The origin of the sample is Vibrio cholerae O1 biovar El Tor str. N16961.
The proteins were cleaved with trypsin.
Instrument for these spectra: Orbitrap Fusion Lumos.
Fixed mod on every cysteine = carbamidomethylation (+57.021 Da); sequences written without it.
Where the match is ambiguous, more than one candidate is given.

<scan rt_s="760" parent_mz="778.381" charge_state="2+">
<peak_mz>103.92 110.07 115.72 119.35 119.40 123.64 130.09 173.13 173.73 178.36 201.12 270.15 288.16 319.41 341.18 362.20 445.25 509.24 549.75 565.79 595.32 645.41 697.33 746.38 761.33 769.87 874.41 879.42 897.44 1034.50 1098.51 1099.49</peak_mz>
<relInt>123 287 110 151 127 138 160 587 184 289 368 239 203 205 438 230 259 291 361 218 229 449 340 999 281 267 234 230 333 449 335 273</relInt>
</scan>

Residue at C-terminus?
Lysine [K].

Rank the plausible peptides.
SISAVHSIHDM[Oxidation]SQK
Match confidence: high

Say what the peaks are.
110.07 imm(H) | 130.09 y1-NH3 | 173.13 a2 | 201.12 b2 | 270.15 b3-H2O | 288.16 b3 | 341.18 b4-H2O | 362.20 y3 | 509.24 y4 | 549.75 y9++ | 595.32 b6 | 697.33 y6-CH4SO | 746.38 prec-CH4SO++ | 761.33 y6 | 769.87 prec-NH3++ | 874.41 y7 | 897.44 y8-CH4SO | 1034.50 y9-CH4SO | 1098.51 y9

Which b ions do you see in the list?
b2, b3 and b6.